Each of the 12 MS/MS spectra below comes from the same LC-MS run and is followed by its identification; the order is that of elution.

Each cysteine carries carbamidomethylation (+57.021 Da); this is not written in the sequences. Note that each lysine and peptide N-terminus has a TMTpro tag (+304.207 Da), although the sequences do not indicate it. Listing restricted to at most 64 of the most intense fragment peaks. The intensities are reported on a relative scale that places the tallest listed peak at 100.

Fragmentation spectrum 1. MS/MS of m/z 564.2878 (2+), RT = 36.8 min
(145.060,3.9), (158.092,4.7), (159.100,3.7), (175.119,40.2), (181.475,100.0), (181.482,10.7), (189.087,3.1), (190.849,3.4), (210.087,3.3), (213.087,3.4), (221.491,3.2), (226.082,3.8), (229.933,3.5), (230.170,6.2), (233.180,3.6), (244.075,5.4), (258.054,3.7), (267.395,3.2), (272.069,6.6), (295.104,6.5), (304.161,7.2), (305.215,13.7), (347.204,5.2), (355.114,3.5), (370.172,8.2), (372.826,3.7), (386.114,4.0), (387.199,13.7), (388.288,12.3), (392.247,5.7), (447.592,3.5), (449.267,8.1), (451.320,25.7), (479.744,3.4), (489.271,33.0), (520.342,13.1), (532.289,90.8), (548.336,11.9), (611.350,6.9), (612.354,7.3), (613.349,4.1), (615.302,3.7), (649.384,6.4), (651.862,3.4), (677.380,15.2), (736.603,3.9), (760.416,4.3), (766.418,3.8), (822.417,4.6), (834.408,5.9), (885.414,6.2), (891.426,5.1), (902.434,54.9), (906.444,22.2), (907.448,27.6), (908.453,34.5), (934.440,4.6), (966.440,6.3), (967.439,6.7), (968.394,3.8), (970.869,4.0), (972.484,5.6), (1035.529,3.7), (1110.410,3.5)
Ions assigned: 532.289 = p-CH4SO++, 175.119 = y1, 677.380 = b4, 387.199 = y3-CH4SO, 305.215 = whole tag, 520.342 = a3, 548.336 = b3, 449.267 = b2, 304.161 = y2, 649.384 = a4, 392.247 = b1, 158.092 = y1-NH3, 760.416 = b5-CH4SO
Likeliest peptide: SGVEM[Oxidation]ER
Match probability: 90%

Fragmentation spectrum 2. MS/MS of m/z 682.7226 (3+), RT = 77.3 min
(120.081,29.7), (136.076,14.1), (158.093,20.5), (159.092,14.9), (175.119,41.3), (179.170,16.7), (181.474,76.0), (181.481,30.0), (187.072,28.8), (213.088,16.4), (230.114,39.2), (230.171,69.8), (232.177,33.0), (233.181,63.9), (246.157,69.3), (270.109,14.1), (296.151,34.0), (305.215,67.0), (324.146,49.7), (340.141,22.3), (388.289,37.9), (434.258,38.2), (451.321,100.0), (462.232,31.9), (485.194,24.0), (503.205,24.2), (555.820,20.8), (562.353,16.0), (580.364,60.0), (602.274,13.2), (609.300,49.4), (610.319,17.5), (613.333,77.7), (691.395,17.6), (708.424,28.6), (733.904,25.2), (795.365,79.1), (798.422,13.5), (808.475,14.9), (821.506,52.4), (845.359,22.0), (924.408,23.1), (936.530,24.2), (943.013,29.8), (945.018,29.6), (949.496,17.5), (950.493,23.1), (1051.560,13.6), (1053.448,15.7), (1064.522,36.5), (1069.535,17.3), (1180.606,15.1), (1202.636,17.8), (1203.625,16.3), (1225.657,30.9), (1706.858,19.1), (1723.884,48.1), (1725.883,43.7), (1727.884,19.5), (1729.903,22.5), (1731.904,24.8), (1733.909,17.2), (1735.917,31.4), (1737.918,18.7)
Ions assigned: 451.321 = y1, 613.333 = b5++, 305.215 = whole tag, 580.364 = y2, 821.506 = y4, 434.258 = b1, 1225.657 = b5, 708.424 = y3, 733.904 = b7++, 936.530 = y5, 555.820 = b4++, 691.395 = y3-NH3, 562.353 = y2-H2O, 1180.606 = y7, 1051.560 = y6, 798.422 = b8++
Likeliest peptide: EKEDDLQEK
Match probability: 99%

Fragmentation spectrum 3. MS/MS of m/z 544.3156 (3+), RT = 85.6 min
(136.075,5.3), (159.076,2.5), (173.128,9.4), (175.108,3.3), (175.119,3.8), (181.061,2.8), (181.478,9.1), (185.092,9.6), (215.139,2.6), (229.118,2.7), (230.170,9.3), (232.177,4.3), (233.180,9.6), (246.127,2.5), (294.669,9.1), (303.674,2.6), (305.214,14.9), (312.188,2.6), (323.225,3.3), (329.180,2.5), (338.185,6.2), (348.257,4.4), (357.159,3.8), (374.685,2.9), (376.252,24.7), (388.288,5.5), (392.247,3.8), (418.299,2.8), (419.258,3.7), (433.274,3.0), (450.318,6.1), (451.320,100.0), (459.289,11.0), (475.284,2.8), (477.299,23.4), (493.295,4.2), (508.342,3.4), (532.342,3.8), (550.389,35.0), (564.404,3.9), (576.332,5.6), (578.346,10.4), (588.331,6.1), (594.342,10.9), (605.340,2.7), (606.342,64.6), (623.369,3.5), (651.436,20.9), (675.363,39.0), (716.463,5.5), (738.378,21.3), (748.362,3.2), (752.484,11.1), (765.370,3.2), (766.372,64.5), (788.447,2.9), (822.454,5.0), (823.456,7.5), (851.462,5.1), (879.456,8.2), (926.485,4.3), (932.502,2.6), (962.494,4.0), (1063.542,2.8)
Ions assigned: 451.320 = y1, 606.342 = b3, 766.372 = b4, 550.389 = y2, 376.252 = b1, 477.299 = b2, 738.378 = a4, 651.436 = y3, 305.214 = whole tag, 752.484 = y4, 459.289 = b2-H2O, 578.346 = a3, 879.456 = b5, 588.331 = b3-H2O, 851.462 = a5, 348.257 = a1, 962.494 = b6-H2O, 748.362 = b4-H2O, 1063.542 = b7-H2O, 215.139 = LT internal
Likeliest peptide: ATECLTTVK
Match probability: 99%

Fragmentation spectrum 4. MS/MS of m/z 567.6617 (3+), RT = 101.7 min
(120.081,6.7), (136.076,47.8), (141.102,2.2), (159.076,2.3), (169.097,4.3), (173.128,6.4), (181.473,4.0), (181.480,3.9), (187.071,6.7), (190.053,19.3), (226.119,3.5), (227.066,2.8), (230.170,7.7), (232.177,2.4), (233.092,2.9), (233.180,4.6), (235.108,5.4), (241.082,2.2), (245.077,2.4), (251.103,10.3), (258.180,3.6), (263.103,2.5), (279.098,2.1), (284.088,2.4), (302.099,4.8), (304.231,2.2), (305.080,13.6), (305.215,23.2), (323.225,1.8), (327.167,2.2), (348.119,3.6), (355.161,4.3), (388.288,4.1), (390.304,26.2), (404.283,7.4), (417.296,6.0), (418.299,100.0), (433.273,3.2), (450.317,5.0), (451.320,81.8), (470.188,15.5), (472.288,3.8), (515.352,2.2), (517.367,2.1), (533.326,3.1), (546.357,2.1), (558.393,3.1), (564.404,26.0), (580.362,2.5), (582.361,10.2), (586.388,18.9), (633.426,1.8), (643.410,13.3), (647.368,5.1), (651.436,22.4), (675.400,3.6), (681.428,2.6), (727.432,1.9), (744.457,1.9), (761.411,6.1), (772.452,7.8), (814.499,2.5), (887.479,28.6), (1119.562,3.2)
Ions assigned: 418.299 = b1, 451.320 = y1, 136.076 = immonium Y, 887.479 = b6, 390.304 = a1, 564.404 = y2, 305.215 = whole tag, 651.436 = y3, 586.388 = b3, 470.188 = PAGED internal, 643.410 = b4, 251.103 = YS internal, 772.452 = b5, 187.071 = GE internal, 302.099 = GED internal, 355.161 = PAGE internal, 169.097 = PA internal, 226.119 = PAG internal, 1119.562 = b8-H2O, 558.393 = a3, 233.092 = YS-H2O internal, 227.066 = ED-H2O internal, 814.499 = y4, 245.077 = ED internal, 284.088 = GED-H2O internal, 159.076 = GE-CO internal, 141.102 = PA-CO internal, 515.352 = b2, 279.098 = DY internal, 744.457 = a5, 633.426 = y3-H2O
Likeliest peptide: IPAGEDYSLK
Match probability: 99%

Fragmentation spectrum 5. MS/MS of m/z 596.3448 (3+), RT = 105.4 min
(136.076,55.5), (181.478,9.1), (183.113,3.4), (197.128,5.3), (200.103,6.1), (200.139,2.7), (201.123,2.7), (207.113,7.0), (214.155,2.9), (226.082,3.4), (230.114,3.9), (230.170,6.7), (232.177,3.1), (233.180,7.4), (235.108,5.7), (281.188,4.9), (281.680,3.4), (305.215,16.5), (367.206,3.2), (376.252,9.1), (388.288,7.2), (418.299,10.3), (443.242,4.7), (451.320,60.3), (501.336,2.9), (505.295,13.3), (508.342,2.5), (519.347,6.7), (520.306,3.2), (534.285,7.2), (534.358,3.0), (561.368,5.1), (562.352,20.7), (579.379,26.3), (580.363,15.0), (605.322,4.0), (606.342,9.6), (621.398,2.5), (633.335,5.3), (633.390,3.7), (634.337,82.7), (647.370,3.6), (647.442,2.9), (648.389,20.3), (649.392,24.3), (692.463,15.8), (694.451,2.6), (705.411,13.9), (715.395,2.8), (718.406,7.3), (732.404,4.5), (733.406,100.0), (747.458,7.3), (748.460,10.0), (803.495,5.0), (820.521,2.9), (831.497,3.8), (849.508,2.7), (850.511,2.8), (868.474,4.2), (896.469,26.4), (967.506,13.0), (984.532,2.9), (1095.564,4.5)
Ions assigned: 733.406 = b4, 634.337 = b3, 451.320 = y1, 136.076 = immonium Y, 896.469 = b5, 579.379 = y2, 562.352 = y2-NH3, 305.215 = whole tag, 692.463 = y3, 705.411 = a4, 505.295 = b2, 967.506 = b6, 606.342 = a3, 376.252 = b1, 207.113 = YA-CO internal, 200.103 = AQ internal, 235.108 = YA internal, 561.368 = y2-H2O, 803.495 = y4-NH3, 1095.564 = b7, 868.474 = a5, 281.680 = y2-NH3++, 820.521 = y4, 715.395 = b4-H2O
Likeliest peptide: AEEVYAQLQK
Match probability: 99%

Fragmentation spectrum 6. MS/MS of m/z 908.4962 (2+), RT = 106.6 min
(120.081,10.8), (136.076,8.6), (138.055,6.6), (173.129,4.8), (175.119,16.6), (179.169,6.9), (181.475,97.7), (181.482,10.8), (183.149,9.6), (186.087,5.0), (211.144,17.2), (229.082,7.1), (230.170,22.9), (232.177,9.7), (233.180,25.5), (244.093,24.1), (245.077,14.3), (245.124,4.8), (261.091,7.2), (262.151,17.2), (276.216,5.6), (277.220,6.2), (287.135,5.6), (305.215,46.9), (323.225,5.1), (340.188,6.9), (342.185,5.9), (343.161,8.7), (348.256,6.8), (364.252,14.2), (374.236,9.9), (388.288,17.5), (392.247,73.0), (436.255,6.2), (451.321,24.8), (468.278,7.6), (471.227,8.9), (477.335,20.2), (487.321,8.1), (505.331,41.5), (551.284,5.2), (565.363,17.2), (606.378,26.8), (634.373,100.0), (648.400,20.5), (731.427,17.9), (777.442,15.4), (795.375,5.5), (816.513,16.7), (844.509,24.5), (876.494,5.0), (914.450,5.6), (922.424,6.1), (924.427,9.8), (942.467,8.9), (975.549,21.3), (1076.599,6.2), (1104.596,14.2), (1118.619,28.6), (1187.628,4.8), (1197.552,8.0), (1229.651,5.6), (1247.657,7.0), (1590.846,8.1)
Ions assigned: 634.373 = b3, 392.247 = b1, 305.215 = whole tag, 505.331 = b2, 1118.619 = y7-CH4SO, 606.378 = a3, 451.321 = y1, 844.509 = b5, 975.549 = b6, 648.400 = y3-CH4SO, 477.335 = a2, 731.427 = b4, 565.363 = y2, 816.513 = a5, 777.442 = y4-CH4SO, 1104.596 = b7, 364.252 = a1, 471.227 = EPLM internal, 487.321 = b2-H2O, 1247.657 = y8-CH4SO, 340.188 = LEP internal, 1076.599 = a7, 342.185 = PLM internal, 876.494 = p-CH4SO++, 1187.628 = b8-CH4SO
Likeliest peptide: SLEPLMEM[Oxidation]NK
Match probability: 99%

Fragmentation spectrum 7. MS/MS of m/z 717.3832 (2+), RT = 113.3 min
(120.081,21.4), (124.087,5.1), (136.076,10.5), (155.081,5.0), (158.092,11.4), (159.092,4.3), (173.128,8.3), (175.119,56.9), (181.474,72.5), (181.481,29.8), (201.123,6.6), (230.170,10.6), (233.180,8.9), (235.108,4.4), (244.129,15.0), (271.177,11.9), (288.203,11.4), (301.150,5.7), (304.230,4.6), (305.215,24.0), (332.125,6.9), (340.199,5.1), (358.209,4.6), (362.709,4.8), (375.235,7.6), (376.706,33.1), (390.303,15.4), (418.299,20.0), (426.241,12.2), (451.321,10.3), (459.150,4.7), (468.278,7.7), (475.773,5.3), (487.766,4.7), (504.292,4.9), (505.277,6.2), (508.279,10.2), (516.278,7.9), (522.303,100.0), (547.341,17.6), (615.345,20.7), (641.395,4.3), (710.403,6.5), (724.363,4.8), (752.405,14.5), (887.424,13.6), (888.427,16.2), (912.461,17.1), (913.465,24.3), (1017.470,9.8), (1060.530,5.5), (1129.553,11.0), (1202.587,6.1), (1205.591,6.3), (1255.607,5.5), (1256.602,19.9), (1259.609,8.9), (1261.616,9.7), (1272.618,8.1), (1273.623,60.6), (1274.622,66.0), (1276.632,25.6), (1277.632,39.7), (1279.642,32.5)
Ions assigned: 522.303 = y4, 175.119 = y1, 305.215 = whole tag, 120.081 = immonium F, 418.299 = b1, 547.341 = b2, 912.461 = b5, 390.303 = a1, 887.424 = y7, 271.177 = y2-NH3, 158.092 = y1-NH3, 288.203 = y2, 136.076 = immonium Y, 375.235 = y3, 710.403 = b3, 505.277 = y4-NH3, 504.292 = y4-H2O, 724.363 = y6, 358.209 = y3-NH3
Likeliest peptide: LEYSDFSIR
Match probability: 99%

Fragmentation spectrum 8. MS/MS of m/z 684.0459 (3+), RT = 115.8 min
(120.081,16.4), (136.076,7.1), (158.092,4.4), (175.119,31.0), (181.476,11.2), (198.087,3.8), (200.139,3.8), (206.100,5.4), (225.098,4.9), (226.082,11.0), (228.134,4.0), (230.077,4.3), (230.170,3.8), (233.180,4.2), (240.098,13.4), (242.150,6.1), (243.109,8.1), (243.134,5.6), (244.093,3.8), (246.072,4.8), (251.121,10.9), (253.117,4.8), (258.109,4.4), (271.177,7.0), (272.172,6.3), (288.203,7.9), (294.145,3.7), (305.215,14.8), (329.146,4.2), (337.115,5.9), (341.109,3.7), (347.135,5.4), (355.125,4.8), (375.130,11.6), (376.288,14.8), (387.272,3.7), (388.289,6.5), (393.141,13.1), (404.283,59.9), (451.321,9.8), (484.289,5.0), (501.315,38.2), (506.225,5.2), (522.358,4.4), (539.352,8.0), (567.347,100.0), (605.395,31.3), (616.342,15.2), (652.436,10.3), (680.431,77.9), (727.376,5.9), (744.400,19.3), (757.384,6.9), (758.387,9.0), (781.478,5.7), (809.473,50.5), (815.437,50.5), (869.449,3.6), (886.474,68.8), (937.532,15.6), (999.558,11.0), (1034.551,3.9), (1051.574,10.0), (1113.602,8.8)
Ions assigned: 567.347 = b2, 680.431 = b3, 886.474 = y8, 404.283 = b1, 815.437 = y7, 809.473 = b4, 501.315 = y4, 175.119 = y1, 744.400 = y6, 937.532 = b5, 616.342 = y5, 305.215 = whole tag, 376.288 = a1, 240.098 = EQ-H2O internal, 999.558 = y9, 652.436 = a3, 1051.574 = b6, 1113.602 = y10, 243.109 = QN internal, 539.352 = a2, 288.203 = y2, 136.076 = immonium Y, 271.177 = y2-NH3, 727.376 = y6-NH3, 781.478 = a4, 243.134 = LE internal, 484.289 = y4-NH3, 258.109 = EQ internal, 158.092 = y1-NH3, 230.077 = DN internal, 329.146 = DNV internal, 228.134 = NL internal, 1034.551 = b6-NH3, 200.139 = NL-CO internal, 244.093 = QD internal, 387.272 = y3, 869.449 = y8-NH3
Likeliest peptide: VYLEQNLAAQDNVLR
Match probability: 99%

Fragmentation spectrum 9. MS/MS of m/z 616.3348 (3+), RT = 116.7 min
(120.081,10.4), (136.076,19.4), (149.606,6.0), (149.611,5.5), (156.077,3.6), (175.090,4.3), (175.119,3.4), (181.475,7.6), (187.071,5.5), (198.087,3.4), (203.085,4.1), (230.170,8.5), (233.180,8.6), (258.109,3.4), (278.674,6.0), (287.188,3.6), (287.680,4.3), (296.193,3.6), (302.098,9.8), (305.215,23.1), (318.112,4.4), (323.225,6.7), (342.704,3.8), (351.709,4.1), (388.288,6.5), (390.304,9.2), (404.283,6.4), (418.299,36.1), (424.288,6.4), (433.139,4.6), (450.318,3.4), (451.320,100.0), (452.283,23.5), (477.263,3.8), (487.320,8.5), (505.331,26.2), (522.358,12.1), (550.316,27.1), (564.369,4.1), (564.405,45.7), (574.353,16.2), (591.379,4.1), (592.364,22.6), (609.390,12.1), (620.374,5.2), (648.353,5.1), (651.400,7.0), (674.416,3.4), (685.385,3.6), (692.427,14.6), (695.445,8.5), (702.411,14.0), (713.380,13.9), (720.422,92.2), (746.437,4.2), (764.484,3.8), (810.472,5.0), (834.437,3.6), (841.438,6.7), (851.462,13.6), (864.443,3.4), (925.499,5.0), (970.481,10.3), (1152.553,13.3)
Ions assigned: 451.320 = y1, 720.422 = b4, 564.405 = y2, 418.299 = b1, 505.331 = b2, 305.215 = whole tag, 592.364 = b3, 574.353 = b3-H2O, 692.427 = a4, 702.411 = b4-H2O, 851.462 = b5, 1152.553 = b8, 302.098 = ADD internal, 390.304 = a1, 487.320 = b2-H2O, 695.445 = y3, 187.071 = AD internal, 810.472 = y4, 925.499 = y5, 433.139 = MADD internal, 318.112 = MAD internal, 175.090 = MA-CO internal, 203.085 = MA internal, 564.369 = a3, 834.437 = b5-NH3
Likeliest peptide: LSSQMADDMLK
Match probability: 99%

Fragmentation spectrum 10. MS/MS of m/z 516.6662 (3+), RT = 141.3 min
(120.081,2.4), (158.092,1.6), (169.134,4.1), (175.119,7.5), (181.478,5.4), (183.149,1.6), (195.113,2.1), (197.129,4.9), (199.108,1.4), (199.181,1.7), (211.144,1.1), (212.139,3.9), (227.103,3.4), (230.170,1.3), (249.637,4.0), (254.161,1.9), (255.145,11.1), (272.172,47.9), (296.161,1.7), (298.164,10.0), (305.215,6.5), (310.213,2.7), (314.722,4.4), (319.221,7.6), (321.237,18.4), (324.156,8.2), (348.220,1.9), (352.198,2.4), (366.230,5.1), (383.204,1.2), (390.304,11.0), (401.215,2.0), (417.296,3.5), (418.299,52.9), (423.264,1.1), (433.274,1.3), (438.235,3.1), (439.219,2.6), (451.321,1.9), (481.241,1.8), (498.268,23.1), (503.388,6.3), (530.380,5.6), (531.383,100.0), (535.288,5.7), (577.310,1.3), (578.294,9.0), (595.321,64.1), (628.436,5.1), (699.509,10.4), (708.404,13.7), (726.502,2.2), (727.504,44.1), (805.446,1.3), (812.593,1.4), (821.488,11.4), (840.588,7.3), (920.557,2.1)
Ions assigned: 531.383 = b2, 595.321 = y5, 418.299 = b1, 272.172 = y2, 727.504 = b4, 498.268 = y4, 708.404 = y6, 821.488 = y7, 255.145 = y2-NH3, 390.304 = a1, 699.509 = a4, 298.164 = y5++, 578.294 = y5-NH3, 324.156 = PPE internal, 175.119 = y1, 840.588 = b5, 305.215 = whole tag, 503.388 = a2, 628.436 = b3, 197.129 = PV internal, 169.134 = PV-CO internal, 249.637 = y4++, 227.103 = PE internal, 310.213 = IPV internal, 920.557 = y8, 195.113 = PP internal, 401.215 = y3, 254.161 = y2-H2O, 481.241 = y4-NH3, 183.149 = IP-CO internal, 158.092 = y1-NH3, 812.593 = a5, 199.108 = PE-CO internal, 577.310 = y5-H2O, 383.204 = y3-H2O, 211.144 = IP internal
Likeliest peptide: LIPVILPPEPR
Match probability: 99%

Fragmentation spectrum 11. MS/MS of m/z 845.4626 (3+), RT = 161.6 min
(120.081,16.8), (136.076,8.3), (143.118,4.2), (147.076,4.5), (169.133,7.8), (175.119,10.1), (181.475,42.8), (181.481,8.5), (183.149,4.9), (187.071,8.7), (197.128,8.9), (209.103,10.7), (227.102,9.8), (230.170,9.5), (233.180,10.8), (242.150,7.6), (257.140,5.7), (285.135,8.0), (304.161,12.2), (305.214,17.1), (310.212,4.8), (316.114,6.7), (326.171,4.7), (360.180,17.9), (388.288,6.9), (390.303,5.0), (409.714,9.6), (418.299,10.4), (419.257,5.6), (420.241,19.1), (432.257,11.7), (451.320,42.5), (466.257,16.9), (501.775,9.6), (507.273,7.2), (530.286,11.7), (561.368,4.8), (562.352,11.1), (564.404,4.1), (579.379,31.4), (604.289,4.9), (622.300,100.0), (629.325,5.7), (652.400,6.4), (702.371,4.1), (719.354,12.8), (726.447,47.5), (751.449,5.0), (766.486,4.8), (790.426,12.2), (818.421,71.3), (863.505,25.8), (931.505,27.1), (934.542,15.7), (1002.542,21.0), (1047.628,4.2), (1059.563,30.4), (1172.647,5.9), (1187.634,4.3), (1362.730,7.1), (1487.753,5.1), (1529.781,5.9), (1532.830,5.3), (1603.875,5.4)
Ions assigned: 622.300 = b3, 818.421 = b5, 726.447 = y3, 451.320 = y1, 579.379 = y2, 1059.563 = b8, 931.505 = b6, 863.505 = y4, 1002.542 = b7, 420.241 = b1, 305.214 = whole tag, 120.081 = immonium F, 934.542 = y5, 719.354 = b4, 790.426 = a5, 432.257 = y4++, 562.352 = y2-NH3, 209.103 = AH internal, 197.128 = PV internal, 187.071 = GE internal, 285.135 = HF internal, 169.133 = PV-CO internal, 242.150 = LAG internal, 507.273 = b2, 1362.730 = y9, 316.114 = GEE internal, 1172.647 = b9, 257.140 = HF-CO internal, 1603.875 = y12, 1532.830 = y11, 1487.753 = b12, 604.289 = b3-H2O, 310.212 = PVL internal, 561.368 = y2-H2O, 1047.628 = y6
Likeliest peptide: DSDPVLAGIGEEIAHFQK
Match probability: 99%

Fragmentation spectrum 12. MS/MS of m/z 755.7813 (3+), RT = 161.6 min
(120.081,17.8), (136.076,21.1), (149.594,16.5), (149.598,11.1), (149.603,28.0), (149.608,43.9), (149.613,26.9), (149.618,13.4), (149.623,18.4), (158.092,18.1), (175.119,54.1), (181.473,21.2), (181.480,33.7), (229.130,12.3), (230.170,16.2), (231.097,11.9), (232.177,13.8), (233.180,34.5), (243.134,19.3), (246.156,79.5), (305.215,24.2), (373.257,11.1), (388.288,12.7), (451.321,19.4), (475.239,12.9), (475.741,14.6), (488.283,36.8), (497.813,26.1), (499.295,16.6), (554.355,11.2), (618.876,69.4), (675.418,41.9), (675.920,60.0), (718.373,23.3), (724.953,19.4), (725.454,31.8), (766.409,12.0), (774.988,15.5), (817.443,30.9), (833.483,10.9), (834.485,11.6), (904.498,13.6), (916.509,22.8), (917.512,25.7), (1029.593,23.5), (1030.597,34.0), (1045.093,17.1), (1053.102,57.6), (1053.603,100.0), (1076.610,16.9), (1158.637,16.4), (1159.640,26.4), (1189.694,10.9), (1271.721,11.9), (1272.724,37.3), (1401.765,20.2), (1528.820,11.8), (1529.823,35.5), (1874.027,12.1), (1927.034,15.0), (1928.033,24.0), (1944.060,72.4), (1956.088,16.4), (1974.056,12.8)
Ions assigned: 246.156 = y2, 618.876 = b5++, 675.920 = b6++ isotope, 175.119 = y1, 675.418 = b6++, 488.283 = y4, 725.454 = b7++ isotope, 817.443 = y7, 497.813 = b3++, 917.512 = y8 isotope, 305.215 = whole tag, 1029.593 = y9, 718.373 = y6, 916.509 = y8, 724.953 = b7++, 158.092 = y1-NH3, 1158.637 = y10, 229.130 = y2-NH3, 1271.721 = y11, 1528.820 = y13, 554.355 = b4++
Likeliest peptide: KQELELVVTELEAR
Match probability: 99%

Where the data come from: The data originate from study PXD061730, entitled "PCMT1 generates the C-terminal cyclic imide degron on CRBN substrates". Species listed for the study: Homo sapiens and Mus musculus. Proteins were digested with trypsin. Spectra from Orbitrap Eclipse, fragmentation method HCD.